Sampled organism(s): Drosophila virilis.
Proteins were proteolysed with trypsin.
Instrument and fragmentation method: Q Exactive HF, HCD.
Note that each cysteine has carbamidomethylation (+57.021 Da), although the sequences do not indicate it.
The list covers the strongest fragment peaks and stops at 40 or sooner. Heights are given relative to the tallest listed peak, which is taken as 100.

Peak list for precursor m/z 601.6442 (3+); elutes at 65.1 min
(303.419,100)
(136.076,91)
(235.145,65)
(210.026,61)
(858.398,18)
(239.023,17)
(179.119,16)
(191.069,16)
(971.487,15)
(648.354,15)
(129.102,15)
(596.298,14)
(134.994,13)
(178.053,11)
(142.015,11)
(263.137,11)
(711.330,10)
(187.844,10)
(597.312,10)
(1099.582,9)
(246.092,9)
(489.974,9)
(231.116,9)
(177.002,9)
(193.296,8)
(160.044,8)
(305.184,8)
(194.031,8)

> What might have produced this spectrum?
- YVMNPVKIFDGSFTGK (99%)

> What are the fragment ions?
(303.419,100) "?"
(136.076,91) "Imm-Y"
(235.145,65) "a2"
(210.026,61) "?"
(858.398,18) "y8"
(239.023,17) "?"
(179.119,16) "?"
(191.069,16) "?"
(971.487,15) "y9"
(648.354,15) "y12^2+"
(129.102,15) "y1-H2O"
(596.298,14) "y6"
(134.994,13) "?"
(178.053,11) "?"
(142.015,11) "?"
(263.137,11) "b2"
(711.330,10) "y7"
(187.844,10) "?"
(597.312,10) "?"
(1099.582,9) "y10"
(246.092,9) "int(MN)"
(489.974,9) "?"
(231.116,9) "int(VM)"
(177.002,9) "?"
(193.296,8) "?"
(160.044,8) "?"
(305.184,8) "y3"
(194.031,8) "?"

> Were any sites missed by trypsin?
1 found, after K7.

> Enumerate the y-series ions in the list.
y3, y6, y7, y8, y9, y10 and y12.

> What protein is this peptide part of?
Ribosome biogenesis protein BRX1 homolog (Dvir\GJ12560, B4LBQ6), residues 223 to 238.

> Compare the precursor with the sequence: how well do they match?
The calculated m/z comes out at 601.6430, for an error of +1.9 ppm.